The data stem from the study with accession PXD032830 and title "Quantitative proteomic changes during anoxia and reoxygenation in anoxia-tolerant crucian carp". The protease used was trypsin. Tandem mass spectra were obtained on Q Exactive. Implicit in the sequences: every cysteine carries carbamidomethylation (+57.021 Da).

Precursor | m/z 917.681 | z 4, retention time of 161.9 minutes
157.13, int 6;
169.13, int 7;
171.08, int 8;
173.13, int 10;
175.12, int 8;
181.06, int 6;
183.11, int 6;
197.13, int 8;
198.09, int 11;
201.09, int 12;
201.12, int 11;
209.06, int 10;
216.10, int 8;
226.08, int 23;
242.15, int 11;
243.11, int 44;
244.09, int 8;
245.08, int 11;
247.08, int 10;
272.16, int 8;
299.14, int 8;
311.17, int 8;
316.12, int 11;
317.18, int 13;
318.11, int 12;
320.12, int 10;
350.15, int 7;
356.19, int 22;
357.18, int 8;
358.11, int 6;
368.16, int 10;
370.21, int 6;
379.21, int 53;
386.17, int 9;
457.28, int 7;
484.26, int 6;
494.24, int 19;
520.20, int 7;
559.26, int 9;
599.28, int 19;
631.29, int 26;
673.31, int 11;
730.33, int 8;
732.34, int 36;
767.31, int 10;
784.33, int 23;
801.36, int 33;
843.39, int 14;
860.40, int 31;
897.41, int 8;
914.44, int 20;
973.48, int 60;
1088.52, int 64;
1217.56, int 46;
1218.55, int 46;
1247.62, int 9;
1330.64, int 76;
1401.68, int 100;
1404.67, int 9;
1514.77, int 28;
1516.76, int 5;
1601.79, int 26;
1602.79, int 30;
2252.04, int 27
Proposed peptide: NQLQDMAISTGGTVFGDEAMSLAIEDIQTHDFGR
Conf.: near certain
Other contenders: n/a
PTMs: none | Chemical formula: C155H243N43O56S2 | Share of listed intensity explained: 80% | Backbone bonds with an ion: 20 of 33 | Observed mass: 3666.695 Da | Order not fixed by the main ion series: N1-Q2, Q4-D5, S9-V14, F15-M20, F32-G33
Matched peaks:
173.13,int. IS-CO
175.12,y1
183.11,int. IS-H2O
198.09,int. TGG-H2O
201.09,int. EA
201.12,int. IS
216.10,int. TGG
226.08,b2-NH3
242.15,int. QL
243.11,b2
244.09,int. QD
245.08,int. DE
247.08,int. DM
272.16,int. AIS
316.12,int. DEA
318.11,int. DMA
320.12,int. FGD
356.19,b3
357.18,int. LQD
370.21,int. QLQ
379.21,y3
494.24,y4
599.28,b5
631.29,y5
730.33,b6
732.34,y6
784.33,b7-NH3
801.36,b7
860.40,y7
897.41,b8-NH3
914.44,b8
973.48,y8
1088.52,y9
1217.56,y10
1330.64,y11
1401.68,y12
1514.77,y13
1601.79,y14
1602.79,y14 isotope
2252.04,y20